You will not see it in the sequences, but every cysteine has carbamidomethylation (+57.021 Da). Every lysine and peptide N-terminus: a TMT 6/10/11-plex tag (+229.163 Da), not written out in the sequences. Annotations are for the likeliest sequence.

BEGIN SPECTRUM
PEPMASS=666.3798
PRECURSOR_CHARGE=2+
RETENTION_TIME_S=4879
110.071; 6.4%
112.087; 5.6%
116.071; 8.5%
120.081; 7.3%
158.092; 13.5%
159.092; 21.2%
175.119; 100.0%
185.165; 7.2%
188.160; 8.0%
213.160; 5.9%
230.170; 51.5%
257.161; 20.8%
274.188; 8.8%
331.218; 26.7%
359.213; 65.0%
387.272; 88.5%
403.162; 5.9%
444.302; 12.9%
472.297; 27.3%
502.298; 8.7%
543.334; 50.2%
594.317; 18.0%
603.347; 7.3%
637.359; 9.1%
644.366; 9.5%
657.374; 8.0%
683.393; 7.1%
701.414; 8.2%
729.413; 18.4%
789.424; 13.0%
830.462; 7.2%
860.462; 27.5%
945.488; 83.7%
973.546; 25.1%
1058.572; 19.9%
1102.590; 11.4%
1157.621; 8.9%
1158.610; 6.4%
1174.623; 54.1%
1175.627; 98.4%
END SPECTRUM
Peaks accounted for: 112.087 [immonium R-NH3] | 158.092 [y(1)-NH3] | 159.092 [immonium W] | 175.119 [y(1)] | 185.165 [internal LV-CO] | 213.160 [internal LV] | 230.170 [tag ion] | 257.161 [y(2)-NH3] | 274.188 [y(2)] | 331.218 [a(1)] | 359.213 [b(1)] | 387.272 [y(3)] | 403.162 [internal WTD] | 444.302 [a(2)] | 472.297 [b(2)] | 502.298 [y(4)] | 543.334 [b(3)] | 603.347 [y(5)] | 657.374 [parent-H2O++] | 701.414 [a(4)] | 729.413 [b(4)] | 789.424 [y(6)] | 830.462 [b(5)] | 860.462 [y(7)] | 945.488 [b(6)] | 973.546 [y(8)] | 1058.572 [b(7)]
Suggested sequence: EIAWTDLVR
Reliability: secure, 99%
PTMs: only the fixed ones
Elemental formula: C58[13C]4H99N14[15N]O17
Monoisotopic mass: 1330.7448 Da
Precursor error: +0.2 ppm
Matched intensity: 74%
Bonds covered: 8 of 8
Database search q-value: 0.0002
From protein: Glutamate--tRNA ligase (gltX, Q8L1E5)
Residues: 154-162
Precursor neutral mass: 1330.745 Da

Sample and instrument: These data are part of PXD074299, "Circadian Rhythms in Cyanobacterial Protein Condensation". Taxon: Synechococcus elongatus PCC 7942 = FACHB-805. Sample details: strain: PCC 7942; time: dawn; extract: soluble supernatant fraction. Enzymatic digestion was performed using trypsin. Run on Orbitrap Fusion Lumos, fragmented with HCD.